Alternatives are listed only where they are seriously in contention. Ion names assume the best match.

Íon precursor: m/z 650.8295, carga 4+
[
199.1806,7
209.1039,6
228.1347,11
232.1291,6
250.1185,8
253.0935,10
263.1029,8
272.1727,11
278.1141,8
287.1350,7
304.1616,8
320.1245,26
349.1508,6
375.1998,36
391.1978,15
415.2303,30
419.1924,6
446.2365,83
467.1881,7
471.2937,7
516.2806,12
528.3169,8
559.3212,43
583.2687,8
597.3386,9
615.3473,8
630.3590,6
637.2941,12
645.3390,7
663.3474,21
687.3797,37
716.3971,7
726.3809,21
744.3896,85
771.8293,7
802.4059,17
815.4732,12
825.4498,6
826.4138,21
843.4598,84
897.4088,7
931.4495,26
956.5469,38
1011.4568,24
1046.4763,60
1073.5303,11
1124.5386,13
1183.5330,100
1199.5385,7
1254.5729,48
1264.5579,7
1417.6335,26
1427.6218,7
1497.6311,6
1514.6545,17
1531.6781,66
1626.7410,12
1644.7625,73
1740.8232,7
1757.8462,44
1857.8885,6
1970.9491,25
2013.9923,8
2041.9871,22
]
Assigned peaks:
mz,ion
304.1616,y2 +ER
375.1998,y3 +A
446.2365,y4 +A
559.3212,y5 +L
630.3590,y6 +A
687.3797,y7 +G
802.4059,y8 +D
931.4495,y9 +E
1046.4763,y10 +D
1183.5330,y11 +H
1254.5729,y12 +A
1417.6335,y13 +Y
1531.6781,y14 +N
1644.7625,y15 +L
1757.8462,y16 +L
471.2937,b5
528.3169,b6 +G
615.3473,b7 +S
744.3896,b8 +E
843.4598,b9 +V
956.5469,b10 +L
1970.9491,b19
2041.9871,b20 +A
287.1350,y2-NH3
583.2687,y11-H2O^2+
1514.6545,y14-NH3
1626.7410,y15-H2O
1740.8232,y16-NH3
597.3386,b7-H2O
726.3809,b8-H2O
825.4498,b9-H2O
716.3971,a8
2013.9923,a20
209.1039,internal AH
228.1347,internal LN
250.1185,internal NY-CO
253.0935,internal HD
278.1141,internal NY
349.1508,internal NYA
391.1978,internal LNY
Leading candidate: KLSAAGSEVLLNYAHDEDGALAAER
Probability: 0.99
PTMs: none
Molecular formula: C111H178N32O40
Mass error: +0.4 ppm
Matched intensity: 80%
Bond coverage: 19 of 24
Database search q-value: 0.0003
From protein: Enoyl-[acyl-carrier-protein] reductase (NADPH) FabL (fabL1, A0ABY3YTR7)
Measured neutral mass: 2599.289 Da
Residues the ladder does not order: K1-A5, E24-R25

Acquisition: Species of origin: Streptomyces rimosus subsp. rimosus. For digestion, trypsin was used. These spectra were measured on Q Exactive HF. Charge deconvolution was applied to those fragments whose charge was readable.